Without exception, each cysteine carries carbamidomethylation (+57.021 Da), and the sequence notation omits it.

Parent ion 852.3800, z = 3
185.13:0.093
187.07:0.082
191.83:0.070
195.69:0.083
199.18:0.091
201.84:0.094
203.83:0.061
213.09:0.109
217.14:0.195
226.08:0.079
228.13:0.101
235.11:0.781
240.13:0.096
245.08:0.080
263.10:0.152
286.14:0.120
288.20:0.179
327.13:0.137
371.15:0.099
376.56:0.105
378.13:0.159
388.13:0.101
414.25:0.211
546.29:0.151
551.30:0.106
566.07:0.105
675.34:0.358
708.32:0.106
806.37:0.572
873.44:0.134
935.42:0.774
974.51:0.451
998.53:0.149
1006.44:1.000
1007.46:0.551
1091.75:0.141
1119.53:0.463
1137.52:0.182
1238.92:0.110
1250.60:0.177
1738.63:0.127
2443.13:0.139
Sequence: DFDEKQQEANETLAEMEEELR as its M+1 isotope
ID confidence: 85%
Modified residues: none; Elemental formula: C105H164N28O44S; Calculated mass: 2553.1177 Da; Cleavages seen: 9 of 20; Protein: Vesicle transport through interaction with t-SNAREs homolog 1B (VTI1B, Q9UEU0); Position in protein: 47-67; Organism: Homo sapiens; Observed mass: 2554.118 Da (M+1 peak)
Fragment matches:
* 185.13 = int. LA
* 235.11 = a2
* 245.08 = int. DE
* 263.10 = b2
* 288.20 = y2
* 378.13 = b3
* 388.13 = int. EEE
* 546.29 = y4
* 675.34 = y5
* 806.37 = y6
* 935.42 = y7
* 1006.44 = y8
* 1119.53 = y9
* 1137.52 = y19-H2O(2+)

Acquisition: Source species: Homo sapiens. Experimental condition: material: cultured cells; fraction: HILIC fraction 12. Proteins were proteolysed with trypsin. Fragmentation by HCD.